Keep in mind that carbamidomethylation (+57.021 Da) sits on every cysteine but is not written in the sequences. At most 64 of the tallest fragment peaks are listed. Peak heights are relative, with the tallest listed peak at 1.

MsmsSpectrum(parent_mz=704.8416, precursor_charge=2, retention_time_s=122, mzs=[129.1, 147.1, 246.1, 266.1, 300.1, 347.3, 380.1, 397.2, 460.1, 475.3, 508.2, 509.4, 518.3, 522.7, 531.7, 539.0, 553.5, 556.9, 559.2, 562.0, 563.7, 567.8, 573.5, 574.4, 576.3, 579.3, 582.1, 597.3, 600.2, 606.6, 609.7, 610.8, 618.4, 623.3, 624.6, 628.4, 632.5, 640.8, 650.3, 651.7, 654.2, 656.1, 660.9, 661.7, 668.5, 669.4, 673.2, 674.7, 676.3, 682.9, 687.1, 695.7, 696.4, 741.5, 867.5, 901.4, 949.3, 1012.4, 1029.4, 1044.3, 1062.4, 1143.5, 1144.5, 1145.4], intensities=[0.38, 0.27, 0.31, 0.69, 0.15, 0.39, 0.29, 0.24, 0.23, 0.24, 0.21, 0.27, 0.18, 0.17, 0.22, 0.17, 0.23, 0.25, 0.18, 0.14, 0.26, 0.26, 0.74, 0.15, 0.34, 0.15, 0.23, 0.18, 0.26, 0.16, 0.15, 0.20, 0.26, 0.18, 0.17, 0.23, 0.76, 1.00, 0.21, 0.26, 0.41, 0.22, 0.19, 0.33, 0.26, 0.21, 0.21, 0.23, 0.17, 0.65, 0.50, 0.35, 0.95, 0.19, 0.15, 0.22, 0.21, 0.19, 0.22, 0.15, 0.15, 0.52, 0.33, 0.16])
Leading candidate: AGHNQCSGHLTVK
Match confidence: 0.99
Elemental formula: C57H93N21O19S; Theoretical neutral mass: 1407.6677 Da; Error: +0.6 ppm; Intensity explained: 37%; Cleavages seen: 11 of 12; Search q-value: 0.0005; Organism: Homo sapiens; Observed mass: 1407.669 Da; Order not shown by the fragments: A1-G2
Fragment assignments: 147.1 (y1) | 246.1 (y2) | 347.3 (y3) | 597.3 (y5) | 654.2 (y6) | 741.5 (y7) | 901.4 (y8) | 1029.4 (y9) | 1143.5 (y10) | 640.8 (y11++) | 266.1 (b3) | 380.1 (b4) | 508.2 (b5) | 949.3 (b9) | 475.3 (b9++) | 1062.4 (b10) | 579.3 (y5-H2O) | 1012.4 (y9-NH3) | 129.1 (b2 or y1-H2O) | 695.7 (prec-H2O++) | 1144.5 (y10 isotope)

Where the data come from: Sample organism: Homo sapiens. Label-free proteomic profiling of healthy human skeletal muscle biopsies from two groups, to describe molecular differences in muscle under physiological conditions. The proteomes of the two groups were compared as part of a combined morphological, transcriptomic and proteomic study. The sample: material: skeletal muscle biopsy; clinical group: healthy (no neuromuscular disorder); extract: whole tissue protein lysate, tryptic digest. Digested with trypsin. MS instrument: Orbitrap Fusion Lumos | fragmentation: HCD. Fragment masses are of low resolution, good to about 0.5 m/z.